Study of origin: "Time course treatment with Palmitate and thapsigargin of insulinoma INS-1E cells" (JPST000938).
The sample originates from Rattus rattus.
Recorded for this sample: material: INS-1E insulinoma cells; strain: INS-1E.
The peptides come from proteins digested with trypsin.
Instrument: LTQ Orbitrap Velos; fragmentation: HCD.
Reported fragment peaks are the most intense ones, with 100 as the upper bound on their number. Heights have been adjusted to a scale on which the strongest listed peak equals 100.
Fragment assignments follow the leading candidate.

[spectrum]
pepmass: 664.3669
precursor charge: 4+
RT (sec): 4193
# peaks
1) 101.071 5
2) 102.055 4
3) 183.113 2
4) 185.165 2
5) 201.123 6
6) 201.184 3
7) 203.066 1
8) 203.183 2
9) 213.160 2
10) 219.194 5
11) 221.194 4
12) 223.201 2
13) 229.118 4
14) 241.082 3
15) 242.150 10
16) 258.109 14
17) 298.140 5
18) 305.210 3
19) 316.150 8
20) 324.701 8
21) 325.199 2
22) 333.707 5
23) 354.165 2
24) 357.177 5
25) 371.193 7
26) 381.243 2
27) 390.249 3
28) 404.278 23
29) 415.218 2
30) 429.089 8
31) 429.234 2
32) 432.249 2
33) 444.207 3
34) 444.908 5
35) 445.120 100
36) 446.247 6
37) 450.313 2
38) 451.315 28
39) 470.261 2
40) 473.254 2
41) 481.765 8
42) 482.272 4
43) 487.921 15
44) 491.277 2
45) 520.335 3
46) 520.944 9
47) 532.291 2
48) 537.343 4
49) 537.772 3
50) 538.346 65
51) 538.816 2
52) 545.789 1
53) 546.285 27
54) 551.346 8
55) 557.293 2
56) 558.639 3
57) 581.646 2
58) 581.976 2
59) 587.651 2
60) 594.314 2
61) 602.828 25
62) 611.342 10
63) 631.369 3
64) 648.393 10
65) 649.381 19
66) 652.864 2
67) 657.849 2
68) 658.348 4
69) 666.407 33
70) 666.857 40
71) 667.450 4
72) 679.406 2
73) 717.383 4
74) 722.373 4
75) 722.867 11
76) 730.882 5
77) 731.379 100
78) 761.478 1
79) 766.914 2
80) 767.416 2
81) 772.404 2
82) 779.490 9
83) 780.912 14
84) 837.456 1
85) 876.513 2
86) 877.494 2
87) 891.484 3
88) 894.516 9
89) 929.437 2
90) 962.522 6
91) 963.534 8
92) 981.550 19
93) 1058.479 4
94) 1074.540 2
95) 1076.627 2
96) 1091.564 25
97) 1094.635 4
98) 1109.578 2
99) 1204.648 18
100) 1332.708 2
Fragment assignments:
y1 451.315
y2 538.346
y3 666.407
y3(2+) 333.707
y4 779.490
y4(2+) 390.249
y5 894.516
y6 981.550
y6(2+) 491.277
y7 1094.635
b1 404.278
b2 551.346
b3 679.406
b5 891.484
b6 962.522
b7 1091.564
b8 1204.648
b9 1332.708
y2-H2O 520.335
y3-H2O 648.393
y3-NH3 649.381
y3-H2O(2+) 324.701
y4-H2O 761.478
y4-H2O(2+) 381.243
y5-H2O 876.513
y5-NH3 877.494
y6-H2O 963.534
y6-H2O(2+) 482.272
y7-H2O 1076.627
y7-H2O(2+) 538.816
y9-H2O(2+) 652.864
b7-NH3 1074.540
int ISD-H2O 298.140
int ISD 316.150
int QEV 357.177
int ELQ 371.193
int VISD 415.218
int EVIS 429.234
int SDLQ 444.207
int LQEV 470.261
imm Q 101.071
imm E 102.055
whole tag 305.210
y3-H2O(2+) 13C 325.199
Peptide: [+304.2054]-VFQT[-18.0106]EAELQEVISDLQSK[+304.2054] (0.70) / [+304.2054]-VFQTE[-18.0106]AELQEVISDLQSK[+304.2054] (0.20)
From protein: DNA repair protein RAD50 (Rad50, Q9JIL8); Position in protein: 687-704; Observed mass: 2653.438 Da